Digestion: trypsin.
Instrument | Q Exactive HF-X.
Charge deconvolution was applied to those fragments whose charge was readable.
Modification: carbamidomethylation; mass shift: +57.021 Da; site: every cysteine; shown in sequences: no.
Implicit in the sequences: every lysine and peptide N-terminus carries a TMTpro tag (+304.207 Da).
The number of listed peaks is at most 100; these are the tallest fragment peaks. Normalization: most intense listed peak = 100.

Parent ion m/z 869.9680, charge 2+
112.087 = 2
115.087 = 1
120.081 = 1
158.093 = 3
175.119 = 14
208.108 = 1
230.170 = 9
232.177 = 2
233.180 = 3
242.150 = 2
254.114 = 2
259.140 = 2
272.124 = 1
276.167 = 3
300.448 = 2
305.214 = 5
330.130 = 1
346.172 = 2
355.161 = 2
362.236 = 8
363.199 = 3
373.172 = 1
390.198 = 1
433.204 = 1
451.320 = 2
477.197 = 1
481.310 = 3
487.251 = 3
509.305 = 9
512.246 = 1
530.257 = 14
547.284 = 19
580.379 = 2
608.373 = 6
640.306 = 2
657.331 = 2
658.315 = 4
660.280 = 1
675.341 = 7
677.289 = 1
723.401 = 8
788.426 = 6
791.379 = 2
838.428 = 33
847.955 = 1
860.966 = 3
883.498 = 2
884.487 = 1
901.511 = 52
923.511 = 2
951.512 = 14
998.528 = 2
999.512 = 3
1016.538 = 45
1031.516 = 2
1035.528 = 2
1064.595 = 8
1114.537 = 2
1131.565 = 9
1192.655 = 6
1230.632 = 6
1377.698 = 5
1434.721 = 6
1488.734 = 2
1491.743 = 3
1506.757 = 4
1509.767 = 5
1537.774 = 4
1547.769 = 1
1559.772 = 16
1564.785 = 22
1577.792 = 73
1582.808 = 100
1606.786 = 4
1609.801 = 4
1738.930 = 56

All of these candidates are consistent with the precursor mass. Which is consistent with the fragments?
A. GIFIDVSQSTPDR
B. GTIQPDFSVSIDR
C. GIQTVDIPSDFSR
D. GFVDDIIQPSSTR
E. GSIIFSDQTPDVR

Candidate D.

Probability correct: 99%
Fragment annotation: 112.087 imm R-NH3 | 120.081 imm F | 158.093 y1-NH3 | 175.119 y1 | 242.150 int IQ | 254.114 int PSS-H2O | 259.140 y2-NH3 | 272.124 int PSS | 276.167 y2 | 305.214 tag ion | 330.130 int VDD | 346.172 y3-NH3 | 362.236 b1 | 363.199 y3 | 373.172 int PSST | 433.204 y4-NH3 | 477.197 int FVDD | 481.310 a2 | 509.305 b2 | 530.257 y5-NH3 | 547.284 y5 | 580.379 a3 | 608.373 b3 | 657.331 y6-H2O | 658.315 y6-NH3 | 675.341 y6 | 723.401 b4 | 788.426 y7 | 838.428 b5 | 860.966 precursor-H2O++ | 883.498 y8-H2O | 884.487 y8-NH3 | 901.511 y8 | 923.511 a6 | 951.512 b6 | 998.528 y9-H2O | 999.512 y9-NH3 | 1016.538 y9 | 1064.595 b7 | 1114.537 y10-NH3 | 1131.565 y10 | 1192.655 b8 | 1230.632 y11 | 1377.698 y12 | 1738.930 precursor